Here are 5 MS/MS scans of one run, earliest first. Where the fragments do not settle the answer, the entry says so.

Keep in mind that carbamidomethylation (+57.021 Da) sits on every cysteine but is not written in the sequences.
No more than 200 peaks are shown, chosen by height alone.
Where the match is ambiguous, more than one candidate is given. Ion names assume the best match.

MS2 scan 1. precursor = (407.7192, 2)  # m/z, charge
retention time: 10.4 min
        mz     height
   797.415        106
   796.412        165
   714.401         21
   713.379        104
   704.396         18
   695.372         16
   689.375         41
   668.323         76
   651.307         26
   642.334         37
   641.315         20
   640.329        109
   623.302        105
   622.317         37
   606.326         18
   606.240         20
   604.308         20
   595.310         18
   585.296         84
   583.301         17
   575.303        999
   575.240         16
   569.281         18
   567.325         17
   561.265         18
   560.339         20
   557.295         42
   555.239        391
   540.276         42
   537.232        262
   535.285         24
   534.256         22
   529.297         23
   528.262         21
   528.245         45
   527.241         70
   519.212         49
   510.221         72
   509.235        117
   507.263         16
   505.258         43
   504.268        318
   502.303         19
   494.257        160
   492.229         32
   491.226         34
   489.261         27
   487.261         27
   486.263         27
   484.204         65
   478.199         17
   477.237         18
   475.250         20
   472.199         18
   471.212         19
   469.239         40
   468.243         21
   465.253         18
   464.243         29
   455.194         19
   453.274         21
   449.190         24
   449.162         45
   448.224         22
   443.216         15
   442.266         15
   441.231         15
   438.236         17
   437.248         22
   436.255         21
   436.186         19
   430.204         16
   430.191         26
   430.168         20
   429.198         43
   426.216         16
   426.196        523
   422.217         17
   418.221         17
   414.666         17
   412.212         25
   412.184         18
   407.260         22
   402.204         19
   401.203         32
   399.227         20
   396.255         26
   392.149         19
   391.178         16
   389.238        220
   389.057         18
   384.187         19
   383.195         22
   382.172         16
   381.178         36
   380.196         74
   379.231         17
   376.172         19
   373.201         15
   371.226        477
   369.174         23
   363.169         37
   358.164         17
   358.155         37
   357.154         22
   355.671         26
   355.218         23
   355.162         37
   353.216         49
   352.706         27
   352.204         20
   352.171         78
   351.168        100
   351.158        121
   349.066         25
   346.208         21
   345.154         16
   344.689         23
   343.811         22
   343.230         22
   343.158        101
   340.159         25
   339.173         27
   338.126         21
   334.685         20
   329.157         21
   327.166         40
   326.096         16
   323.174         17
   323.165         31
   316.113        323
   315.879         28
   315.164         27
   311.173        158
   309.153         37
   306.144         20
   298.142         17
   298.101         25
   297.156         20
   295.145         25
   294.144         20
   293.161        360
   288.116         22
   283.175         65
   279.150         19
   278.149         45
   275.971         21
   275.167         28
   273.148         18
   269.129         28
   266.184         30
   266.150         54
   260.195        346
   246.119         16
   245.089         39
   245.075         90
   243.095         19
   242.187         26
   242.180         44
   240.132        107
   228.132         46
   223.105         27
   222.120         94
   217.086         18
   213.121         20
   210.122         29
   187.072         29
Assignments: 260.20 (y2), 389.24 (y3), 504.27 (y4), 575.30 (y5), 352.20 (y6++), 240.13 (b2), 311.17 (b3), 426.20 (b4), 555.24 (b5), 668.32 (b6), 242.19 (y2-H2O), 371.23 (y3-H2O), 486.26 (y4-H2O), 557.30 (y5-H2O), 222.12 (b2-H2O), 223.11 (b2-NH3), 293.16 (b3-H2O), 294.14 (b3-NH3), 537.23 (b5-H2O), 651.31 (b6-NH3), 283.18 (a3), 527.24 (a5), 640.33 (a6), 187.07 (internal-AD), 245.08 (internal-DE), 298.10 (internal-ADE-H2O), 315.16 (internal-KAD), 316.11 (internal-ADE), 429.20 (internal-ADEL), 430.20 (internal-ADEL iso1), 528.25 (a5 iso1)
Call: (-18.01)-EKADELK
Posterior probability: 0.70
Measured neutral mass: 813.424 Da

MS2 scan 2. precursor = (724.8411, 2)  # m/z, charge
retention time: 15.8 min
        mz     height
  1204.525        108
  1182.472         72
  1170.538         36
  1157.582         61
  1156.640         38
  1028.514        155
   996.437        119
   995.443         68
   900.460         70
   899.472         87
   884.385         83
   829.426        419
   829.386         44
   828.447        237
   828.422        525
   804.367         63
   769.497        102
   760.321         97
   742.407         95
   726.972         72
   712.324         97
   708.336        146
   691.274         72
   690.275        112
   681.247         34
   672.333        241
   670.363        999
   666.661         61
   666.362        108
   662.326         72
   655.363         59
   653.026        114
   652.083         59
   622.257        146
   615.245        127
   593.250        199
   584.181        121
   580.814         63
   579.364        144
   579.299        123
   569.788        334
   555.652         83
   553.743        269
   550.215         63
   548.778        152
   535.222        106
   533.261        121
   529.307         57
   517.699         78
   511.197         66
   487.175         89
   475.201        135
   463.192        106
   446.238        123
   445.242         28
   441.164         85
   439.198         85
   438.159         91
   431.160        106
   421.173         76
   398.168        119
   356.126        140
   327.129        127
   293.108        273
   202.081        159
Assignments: 670.36 (y6), 899.47 (y9), 1028.51 (y10), 421.17 (b3), 550.22 (b4), 569.79 (y11-H2O++), 690.28 (b6-H2O), 691.27 (b6-H2O iso1)
Call: YEQQ(+0.98)ASAPQAQAR
Posterior probability: 0.40
Measured neutral mass: 1447.668 Da

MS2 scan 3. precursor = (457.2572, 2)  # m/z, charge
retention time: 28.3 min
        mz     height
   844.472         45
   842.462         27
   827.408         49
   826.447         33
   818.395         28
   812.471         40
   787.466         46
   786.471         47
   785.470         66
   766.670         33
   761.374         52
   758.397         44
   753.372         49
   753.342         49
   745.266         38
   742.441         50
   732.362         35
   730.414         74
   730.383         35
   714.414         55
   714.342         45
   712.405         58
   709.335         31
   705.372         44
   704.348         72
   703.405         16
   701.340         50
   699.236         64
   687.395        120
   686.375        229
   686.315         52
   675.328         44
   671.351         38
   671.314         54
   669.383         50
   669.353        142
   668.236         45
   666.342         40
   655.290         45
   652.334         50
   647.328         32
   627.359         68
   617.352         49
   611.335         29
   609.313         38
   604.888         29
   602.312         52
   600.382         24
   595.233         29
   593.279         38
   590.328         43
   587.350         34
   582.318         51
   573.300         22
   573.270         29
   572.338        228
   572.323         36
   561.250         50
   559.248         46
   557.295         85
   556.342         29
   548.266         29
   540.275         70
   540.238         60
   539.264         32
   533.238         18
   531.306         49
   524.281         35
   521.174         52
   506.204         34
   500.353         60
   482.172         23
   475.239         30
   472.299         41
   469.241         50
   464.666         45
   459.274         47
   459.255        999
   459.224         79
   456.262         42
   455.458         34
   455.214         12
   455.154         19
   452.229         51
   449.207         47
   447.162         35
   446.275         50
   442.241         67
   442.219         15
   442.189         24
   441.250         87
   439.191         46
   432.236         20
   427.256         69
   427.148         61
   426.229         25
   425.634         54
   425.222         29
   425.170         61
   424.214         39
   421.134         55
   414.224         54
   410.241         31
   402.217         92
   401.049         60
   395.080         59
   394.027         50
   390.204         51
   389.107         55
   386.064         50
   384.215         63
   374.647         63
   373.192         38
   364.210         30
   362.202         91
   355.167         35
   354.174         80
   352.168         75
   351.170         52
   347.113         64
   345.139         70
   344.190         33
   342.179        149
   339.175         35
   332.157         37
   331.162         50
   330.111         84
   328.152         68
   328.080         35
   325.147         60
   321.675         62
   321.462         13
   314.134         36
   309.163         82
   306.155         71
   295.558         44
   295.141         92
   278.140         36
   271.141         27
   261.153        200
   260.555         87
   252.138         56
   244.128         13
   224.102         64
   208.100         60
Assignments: 261.15 (y2), 362.20 (y3), 459.26 (y4), 572.34 (y5), 686.38 (y6), 842.46 (y8), 342.18 (b4), 244.13 (y2-NH3), 344.19 (y3-H2O), 441.25 (y4-H2O), 442.22 (y4-NH3), 669.35 (y6-NH3), 384.22 (y7-H2O++), 325.15 (b4-NH3), 271.14 (internal-GVN)
Call: AGVNIPTNK
Posterior probability: 0.99
Mass error: -3.3 ppm | Measured neutral mass: 912.500 Da

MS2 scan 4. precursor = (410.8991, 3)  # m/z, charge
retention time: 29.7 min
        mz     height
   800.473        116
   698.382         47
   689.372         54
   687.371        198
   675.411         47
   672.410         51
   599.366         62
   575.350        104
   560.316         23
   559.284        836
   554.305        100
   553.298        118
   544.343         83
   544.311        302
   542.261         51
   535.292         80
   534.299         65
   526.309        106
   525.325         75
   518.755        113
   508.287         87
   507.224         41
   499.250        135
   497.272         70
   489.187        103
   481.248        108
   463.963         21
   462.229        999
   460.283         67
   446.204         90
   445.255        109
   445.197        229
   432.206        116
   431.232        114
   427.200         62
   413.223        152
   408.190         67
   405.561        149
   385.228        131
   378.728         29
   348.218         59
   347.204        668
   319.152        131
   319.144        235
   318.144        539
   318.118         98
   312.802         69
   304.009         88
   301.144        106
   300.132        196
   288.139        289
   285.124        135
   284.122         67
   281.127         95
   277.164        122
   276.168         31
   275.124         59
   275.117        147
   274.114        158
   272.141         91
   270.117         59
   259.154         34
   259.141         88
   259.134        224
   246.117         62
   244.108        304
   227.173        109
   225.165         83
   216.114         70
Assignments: 276.17 (y2), 347.20 (y3), 462.23 (y4), 559.28 (y5), 687.37 (y6), 800.47 (y7), 318.14 (b3), 431.23 (b4), 544.31 (b5), 672.41 (b6), 385.23 (b7++), 259.14 (y2-NH3), 445.20 (y4-NH3), 542.26 (y5-NH3), 300.13 (b3-H2O), 413.22 (b4-H2O), 526.31 (b5-H2O), 284.12 (internal-PDA), 319.14 (b3 iso1), 446.20 (y4-NH3 iso1)
Call: T(-18.01)FSIIKPDATR
Posterior probability: 0.50
Alternatives: TFS(-18.01)IIKPDATR (0.35)
Measured neutral mass: 1229.675 Da

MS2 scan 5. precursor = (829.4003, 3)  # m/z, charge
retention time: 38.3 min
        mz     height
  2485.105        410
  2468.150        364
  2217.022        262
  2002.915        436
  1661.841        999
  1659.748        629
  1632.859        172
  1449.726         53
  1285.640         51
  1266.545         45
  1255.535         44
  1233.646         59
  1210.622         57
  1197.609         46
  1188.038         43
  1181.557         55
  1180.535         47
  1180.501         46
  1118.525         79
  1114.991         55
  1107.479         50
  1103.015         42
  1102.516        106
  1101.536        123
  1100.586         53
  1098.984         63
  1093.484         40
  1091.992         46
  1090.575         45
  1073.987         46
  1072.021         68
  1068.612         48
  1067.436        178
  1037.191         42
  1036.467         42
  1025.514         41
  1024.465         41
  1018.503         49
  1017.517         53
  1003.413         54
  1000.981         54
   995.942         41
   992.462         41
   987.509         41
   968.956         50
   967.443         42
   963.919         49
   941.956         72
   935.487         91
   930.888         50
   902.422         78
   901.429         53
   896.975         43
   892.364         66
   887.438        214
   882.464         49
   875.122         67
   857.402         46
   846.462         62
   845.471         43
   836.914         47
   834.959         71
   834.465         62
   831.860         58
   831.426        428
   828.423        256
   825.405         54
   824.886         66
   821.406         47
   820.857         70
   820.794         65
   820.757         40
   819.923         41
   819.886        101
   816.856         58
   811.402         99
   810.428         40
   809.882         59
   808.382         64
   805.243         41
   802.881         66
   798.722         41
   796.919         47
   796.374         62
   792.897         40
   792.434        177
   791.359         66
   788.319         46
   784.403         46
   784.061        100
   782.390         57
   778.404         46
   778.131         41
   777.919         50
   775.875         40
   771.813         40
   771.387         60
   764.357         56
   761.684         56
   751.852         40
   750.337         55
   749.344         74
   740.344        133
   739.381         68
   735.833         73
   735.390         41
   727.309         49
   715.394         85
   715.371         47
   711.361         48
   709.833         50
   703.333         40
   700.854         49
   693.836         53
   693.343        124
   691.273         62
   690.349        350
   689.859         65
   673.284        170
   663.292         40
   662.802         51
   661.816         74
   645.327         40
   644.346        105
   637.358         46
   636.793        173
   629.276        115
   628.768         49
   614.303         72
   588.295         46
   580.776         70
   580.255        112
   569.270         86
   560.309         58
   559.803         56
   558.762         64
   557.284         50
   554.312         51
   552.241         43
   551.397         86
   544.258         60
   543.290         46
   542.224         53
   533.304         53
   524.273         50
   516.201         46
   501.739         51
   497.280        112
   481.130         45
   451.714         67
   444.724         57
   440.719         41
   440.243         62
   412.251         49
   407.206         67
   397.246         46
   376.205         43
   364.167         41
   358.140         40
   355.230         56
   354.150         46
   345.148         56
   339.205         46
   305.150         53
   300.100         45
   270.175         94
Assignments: 497.28 (y5), 644.35 (y6), 715.39 (y7), 887.44 (y9), 501.74 (y10++), 1101.54 (y11), 792.90 (y16++), 857.40 (y17++), 1000.98 (y20++), 2217.02 (y22), 902.42 (b9), 407.21 (y8-NH3++), 1197.61 (y12-NH3), 992.46 (y20-NH3++), 339.21 (b4-H2O)
Call: LGVSEGT(-18.01)FEANANLVDGDAFGGHVK
Posterior probability: 0.20
Alternatives: IGVSEGT(-18.01)FEANANLVDGDAFGGHVK (0.10); LGVSEGTFE(-18.01)ANANLVDGDAFGGHVK (0.10)
Measured neutral mass: 2485.179 Da

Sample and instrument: The sample was obtained from Caulobacter vibrioides NA1000. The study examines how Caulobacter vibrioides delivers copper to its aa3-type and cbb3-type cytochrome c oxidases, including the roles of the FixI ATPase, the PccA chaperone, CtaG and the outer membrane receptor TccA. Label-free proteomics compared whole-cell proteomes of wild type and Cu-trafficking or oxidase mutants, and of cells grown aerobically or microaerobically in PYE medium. The enzyme used for digestion was trypsin. MS/MS acquired on timsTOF Pro.